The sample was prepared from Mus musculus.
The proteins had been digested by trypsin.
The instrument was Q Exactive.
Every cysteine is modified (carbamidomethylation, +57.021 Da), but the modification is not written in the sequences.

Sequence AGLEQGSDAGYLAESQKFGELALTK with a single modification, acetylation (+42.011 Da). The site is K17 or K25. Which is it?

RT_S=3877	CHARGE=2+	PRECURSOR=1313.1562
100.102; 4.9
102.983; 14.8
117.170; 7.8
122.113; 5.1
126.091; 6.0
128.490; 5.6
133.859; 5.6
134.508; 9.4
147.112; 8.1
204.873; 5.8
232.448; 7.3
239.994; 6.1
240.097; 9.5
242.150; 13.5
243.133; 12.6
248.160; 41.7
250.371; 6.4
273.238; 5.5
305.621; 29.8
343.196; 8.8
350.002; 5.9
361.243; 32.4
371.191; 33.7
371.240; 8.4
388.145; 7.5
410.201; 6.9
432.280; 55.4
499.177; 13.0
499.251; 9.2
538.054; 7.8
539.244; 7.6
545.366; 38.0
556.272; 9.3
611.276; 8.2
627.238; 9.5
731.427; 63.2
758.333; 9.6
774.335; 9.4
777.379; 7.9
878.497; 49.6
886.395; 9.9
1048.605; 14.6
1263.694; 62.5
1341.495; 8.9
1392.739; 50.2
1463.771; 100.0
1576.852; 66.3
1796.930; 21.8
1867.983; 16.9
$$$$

Evidence: y4 at 432.280, y7 at 731.427 and y8 at 878.497. Fits K17. Does not fit K25. The modification resides on K17; written in full, AGLEQGSDAGYLAESQK[Acetyl]FGELALTK.

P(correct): 0.99
Assigned peaks: [(126.091, "imm K(ac)-NH3"), (147.112, "y1"), (242.150, "b3"), (243.133, "internal LE"), (248.160, "y2"), (343.196, "a4"), (361.243, "y3"), (371.191, "b4"), (388.145, "internal QGSD"), (432.280, "y4"), (499.251, "b5"), (539.244, "b6-NH3"), (545.366, "y5"), (556.272, "b6"), (731.427, "y7"), (758.333, "b8"), (878.497, "y8"), (886.395, "b10"), (1048.605, "y9"), (1263.694, "y11"), (1392.739, "y12"), (1463.771, "y13"), (1576.852, "y14"), (1796.930, "y16"), (1867.983, "y17")]